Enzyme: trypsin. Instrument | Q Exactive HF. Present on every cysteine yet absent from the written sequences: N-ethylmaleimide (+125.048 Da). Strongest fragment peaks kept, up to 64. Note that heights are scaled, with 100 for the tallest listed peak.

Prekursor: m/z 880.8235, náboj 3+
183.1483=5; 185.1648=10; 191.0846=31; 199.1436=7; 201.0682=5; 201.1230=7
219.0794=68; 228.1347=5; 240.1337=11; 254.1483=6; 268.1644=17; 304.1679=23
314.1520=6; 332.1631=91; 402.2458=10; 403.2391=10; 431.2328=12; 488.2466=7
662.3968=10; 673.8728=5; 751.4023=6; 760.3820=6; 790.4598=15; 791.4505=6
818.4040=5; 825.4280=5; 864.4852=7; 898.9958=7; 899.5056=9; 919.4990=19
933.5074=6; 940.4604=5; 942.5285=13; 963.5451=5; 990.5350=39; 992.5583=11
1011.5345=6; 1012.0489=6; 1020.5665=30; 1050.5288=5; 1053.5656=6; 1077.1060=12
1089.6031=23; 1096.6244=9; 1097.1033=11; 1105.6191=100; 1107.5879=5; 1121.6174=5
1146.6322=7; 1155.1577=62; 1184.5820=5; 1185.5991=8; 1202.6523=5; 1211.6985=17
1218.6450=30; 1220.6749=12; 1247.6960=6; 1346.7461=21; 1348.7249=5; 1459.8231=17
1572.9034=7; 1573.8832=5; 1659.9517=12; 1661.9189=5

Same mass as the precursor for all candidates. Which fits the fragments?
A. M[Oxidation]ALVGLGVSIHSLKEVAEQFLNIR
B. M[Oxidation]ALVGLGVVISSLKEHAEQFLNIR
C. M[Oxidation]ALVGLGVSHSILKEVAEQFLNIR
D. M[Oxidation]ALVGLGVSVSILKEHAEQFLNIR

Which one? C, M[Oxidation]ALVGLGVSHSILKEVAEQFLNIR. Matches among the b and y ions: 21 for A, 15 for B, 23 for C and 16 for D.

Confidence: confident
Peak annotations: 191.0846 a2 | 201.0682 b2-H2O | 201.1230 internal SI | 219.0794 b2 | 228.1347 internal LN | 268.1644 b3-CH4SO | 304.1679 a3 | 314.1520 b3-H2O | 332.1631 b3 | 402.2458 y3 | 403.2391 a4 | 431.2328 b4 | 488.2466 b5 | 662.3968 y5 | 673.8728 y11^2 | 790.4598 y6 | 898.9958 y15^2 | 899.5056 y15^2 M+1 | 919.4990 y7 | 933.5074 y16-H2O^2 | 942.5285 y16^2 | 990.5350 y8 | 1012.0489 y18-NH3^2 | 1020.5665 y18^2 | 1050.5288 b11-H2O | 1077.1060 y19^2 | 1089.6031 y9 | 1096.6244 y20-H2O^2 | 1097.1033 y20-NH3^2 | 1105.6191 y20^2 | 1146.6322 y21-NH3^2 | 1155.1577 y21^2 | 1211.6985 y22^2 | 1218.6450 y10 | 1346.7461 y11 | 1459.8231 y12 | 1572.9034 y13 | 1659.9517 y14